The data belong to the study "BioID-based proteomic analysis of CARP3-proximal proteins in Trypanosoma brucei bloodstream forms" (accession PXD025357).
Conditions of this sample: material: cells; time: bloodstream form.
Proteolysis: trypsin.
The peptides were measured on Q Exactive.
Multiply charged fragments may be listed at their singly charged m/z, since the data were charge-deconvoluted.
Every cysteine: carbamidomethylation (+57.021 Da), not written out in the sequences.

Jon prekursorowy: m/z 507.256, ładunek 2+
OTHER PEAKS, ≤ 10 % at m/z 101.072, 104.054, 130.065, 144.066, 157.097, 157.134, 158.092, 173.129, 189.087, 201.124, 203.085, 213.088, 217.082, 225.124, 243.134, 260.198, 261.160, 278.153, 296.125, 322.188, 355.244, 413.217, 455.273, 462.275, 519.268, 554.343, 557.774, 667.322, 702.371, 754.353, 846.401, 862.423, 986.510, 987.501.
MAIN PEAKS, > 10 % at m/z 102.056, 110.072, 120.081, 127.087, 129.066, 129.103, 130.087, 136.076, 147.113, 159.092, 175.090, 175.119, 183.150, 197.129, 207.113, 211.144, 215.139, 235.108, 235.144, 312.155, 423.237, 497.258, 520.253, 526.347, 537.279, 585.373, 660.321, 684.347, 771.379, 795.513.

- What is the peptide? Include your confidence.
  EISFNTFR
Certainty: high, 99%

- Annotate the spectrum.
  102.056 [a1] | 120.081 [imm F] | 158.092 [y1-NH3] | 173.129 [IS-CO internal] | 175.119 [y1] | 201.124 [IS internal] | 207.113 [SF-CO internal] | 215.139 [a2] | 225.124 [b2-H2O] | 235.108 [SF internal] | 243.134 [b2] | 312.155 [b3-H2O] | 322.188 [y2] | 423.237 [y3] | 519.268 [y4-H2O] | 520.253 [y4-NH3] | 537.279 [y4] | 667.322 [y5-NH3] | 684.347 [y5] | 754.353 [y6-NH3] | 771.379 [y6]

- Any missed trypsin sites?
  The peptide contains none.